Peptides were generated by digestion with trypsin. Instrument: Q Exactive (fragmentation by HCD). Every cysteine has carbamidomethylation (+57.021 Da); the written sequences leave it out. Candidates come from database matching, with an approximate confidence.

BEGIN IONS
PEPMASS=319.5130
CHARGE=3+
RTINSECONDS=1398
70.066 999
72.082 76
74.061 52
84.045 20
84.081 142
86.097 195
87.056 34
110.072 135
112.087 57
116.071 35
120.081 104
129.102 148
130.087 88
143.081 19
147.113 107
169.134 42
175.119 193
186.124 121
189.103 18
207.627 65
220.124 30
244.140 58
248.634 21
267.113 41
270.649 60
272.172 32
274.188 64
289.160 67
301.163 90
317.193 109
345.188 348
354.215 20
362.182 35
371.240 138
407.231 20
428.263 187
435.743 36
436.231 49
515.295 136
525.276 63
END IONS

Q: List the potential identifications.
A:
1. RSTPSGPVR [90%]

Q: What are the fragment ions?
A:
175.119	y1
274.188	y2
371.240	y3
186.124	y3^2
428.263	y4
515.295	y5
244.140	b2
345.188	b3
354.215	y3-NH3
317.193	a3
70.066	imm P
72.082	imm V
74.061	imm T
112.087	imm R-NH3